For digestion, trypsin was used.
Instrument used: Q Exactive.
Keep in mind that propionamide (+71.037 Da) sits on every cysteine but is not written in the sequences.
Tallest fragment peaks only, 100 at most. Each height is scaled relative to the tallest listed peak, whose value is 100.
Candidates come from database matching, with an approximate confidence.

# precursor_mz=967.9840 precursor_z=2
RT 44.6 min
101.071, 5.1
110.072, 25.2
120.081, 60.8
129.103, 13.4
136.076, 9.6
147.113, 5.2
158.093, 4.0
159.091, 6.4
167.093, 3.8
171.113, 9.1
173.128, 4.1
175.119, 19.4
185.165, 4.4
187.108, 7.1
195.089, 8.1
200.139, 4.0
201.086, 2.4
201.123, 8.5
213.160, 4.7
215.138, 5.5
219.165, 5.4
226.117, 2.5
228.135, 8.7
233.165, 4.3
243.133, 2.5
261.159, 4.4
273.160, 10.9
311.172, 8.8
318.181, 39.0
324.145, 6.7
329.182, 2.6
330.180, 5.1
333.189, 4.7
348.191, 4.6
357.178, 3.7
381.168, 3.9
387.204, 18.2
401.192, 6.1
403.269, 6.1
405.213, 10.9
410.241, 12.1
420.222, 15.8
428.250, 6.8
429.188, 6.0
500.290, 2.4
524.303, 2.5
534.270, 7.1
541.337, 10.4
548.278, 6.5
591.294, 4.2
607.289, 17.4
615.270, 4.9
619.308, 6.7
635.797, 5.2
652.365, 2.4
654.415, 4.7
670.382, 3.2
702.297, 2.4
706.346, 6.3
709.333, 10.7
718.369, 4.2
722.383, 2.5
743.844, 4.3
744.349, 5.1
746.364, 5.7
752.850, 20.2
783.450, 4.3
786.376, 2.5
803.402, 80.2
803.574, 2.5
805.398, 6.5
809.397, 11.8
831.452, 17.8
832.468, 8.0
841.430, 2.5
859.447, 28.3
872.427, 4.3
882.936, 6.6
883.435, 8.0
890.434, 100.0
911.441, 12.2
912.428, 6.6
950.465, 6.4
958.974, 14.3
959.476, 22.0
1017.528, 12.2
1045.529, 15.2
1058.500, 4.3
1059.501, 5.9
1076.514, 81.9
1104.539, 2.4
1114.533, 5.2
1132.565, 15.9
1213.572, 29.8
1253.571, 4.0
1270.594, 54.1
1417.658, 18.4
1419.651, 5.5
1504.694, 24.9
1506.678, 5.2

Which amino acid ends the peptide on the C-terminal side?
Arginine, symbol R.

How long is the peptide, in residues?
A total of 18 residues.

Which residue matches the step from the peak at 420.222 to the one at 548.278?
Here the gap is 128.056, a match for glutamine (Q) with its residue mass of 128.059.

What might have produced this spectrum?
IGFLSFGHWSPSAQSGTR
Probability: 99%

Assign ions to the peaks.
101.071  imm(Q)
110.072  imm(H)
120.081  imm(F)
158.093  y1-NH3+
159.091  imm(W)
167.093  internal GH-CO
171.113  b2+
173.128  internal LS-CO
175.119  y1+
195.089  internal GH
201.123  internal LS
233.165  internal FL-CO
261.159  internal FL
318.181  b3+
324.145  internal HW
330.180  internal FLS-H2O
333.189  y3+
348.191  internal FLS
381.168  internal GHW
405.213  internal GFLS
420.222  y4+
429.188  internal SFGH
500.290  b5-H2O+
548.278  y5+
607.289  y11++
619.308  y6+
635.797  y12++
706.346  y7+
709.333  y13++
722.383  b7+
743.844  y14-H2O++
744.349  y14-H2O++ iso1
752.850  y14++
786.376  y8-NH3+
803.402  y8+
809.397  y15++
831.452  a8+
841.430  b8-H2O+
859.447  b8+
872.427  y9-H2O+
882.936  y16++
883.435  y16++ iso1
890.434  y9+
911.441  y17++
958.974  p-H2O++
959.476  p-NH3++
1017.528  a9+
1045.529  b9+
1058.500  y10-H2O+
1059.501  y10-NH3+
1076.514  y10+
1114.533  b10-H2O+
1132.565  b10+
1213.572  y11+
1253.571  y12-NH3+
1270.594  y12+
1417.658  y13+
1504.694  y14+

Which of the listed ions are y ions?
y1, y3, y4, y5, y6, y7, y8, y9, y10, y11, y12, y13, y14, y15, y16 and y17.

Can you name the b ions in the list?
b2, b3, b7, b8, b9 and b10.

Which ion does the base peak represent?
m/z 890.434, ion y9+, the last 9 residues (SPSAQSGTR), charge 1+.

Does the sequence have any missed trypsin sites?
It has none.